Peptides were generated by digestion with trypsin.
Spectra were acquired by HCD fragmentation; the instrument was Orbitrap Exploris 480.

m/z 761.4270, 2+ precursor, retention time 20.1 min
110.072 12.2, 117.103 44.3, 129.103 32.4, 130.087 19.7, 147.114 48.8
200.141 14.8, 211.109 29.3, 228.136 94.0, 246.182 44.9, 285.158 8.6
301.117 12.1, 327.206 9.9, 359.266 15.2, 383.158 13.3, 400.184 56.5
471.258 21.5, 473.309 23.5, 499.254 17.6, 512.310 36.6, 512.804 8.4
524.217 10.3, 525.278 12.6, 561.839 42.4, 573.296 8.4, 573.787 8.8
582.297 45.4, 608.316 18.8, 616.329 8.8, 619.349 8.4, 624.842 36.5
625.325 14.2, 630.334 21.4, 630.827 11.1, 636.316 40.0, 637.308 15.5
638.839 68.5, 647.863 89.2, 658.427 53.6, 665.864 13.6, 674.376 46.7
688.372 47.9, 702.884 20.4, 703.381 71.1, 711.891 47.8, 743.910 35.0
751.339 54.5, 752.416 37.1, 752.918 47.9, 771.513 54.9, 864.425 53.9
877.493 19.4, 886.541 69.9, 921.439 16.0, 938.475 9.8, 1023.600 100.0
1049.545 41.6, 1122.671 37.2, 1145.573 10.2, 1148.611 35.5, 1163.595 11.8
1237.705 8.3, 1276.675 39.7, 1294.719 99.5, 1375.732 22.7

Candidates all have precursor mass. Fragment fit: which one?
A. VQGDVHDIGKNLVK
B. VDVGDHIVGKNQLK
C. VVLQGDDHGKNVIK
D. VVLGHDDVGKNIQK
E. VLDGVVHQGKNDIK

Candidate A. Ion matches (b and y): 31 for A, 4 for B, 13 for C, 4 for D and 5 for E.

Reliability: 99%
Peak assignments: immonium H at 110.072 | y1-H2O at 129.103 | y1-NH3 at 130.087 | y1 at 147.114 | a2 at 200.141 | b2-NH3 at 211.109 | b2 at 228.136 | y2 at 246.182 | b3 at 285.158 | internal QGD at 301.117 | internal NLV at 327.206 | y3 at 359.266 | b4-NH3 at 383.158 | b4 at 400.184 | a5 at 471.258 | y4 at 473.309 | b5 at 499.254 | b10^2 at 525.278 | y10^2 at 561.839 | b11-H2O^2 at 573.296 | b11-NH3^2 at 573.787 | b11^2 at 582.297 | a6 at 608.316 | y11^2 at 619.349 | b6 at 636.316 | b12^2 at 638.839 | y12^2 at 647.863 | y6 at 658.427 | b13^2 at 688.372 | y13-H2O^2 at 702.884 | y13-NH3^2 at 703.381 | y13^2 at 711.891 | b7 at 751.339 | p-H2O^2 at 752.416 | p-NH3^2 at 752.918 | y7 at 771.513 | b8 at 864.425 | y8 at 886.541 | b9 at 921.439 | y9 at 1023.600 | b10 at 1049.545 | y10 at 1122.671 | b11-H2O at 1145.573 | b11 at 1163.595 | y11 at 1237.705 | b12 at 1276.675 | y12 at 1294.719 | b13 at 1375.732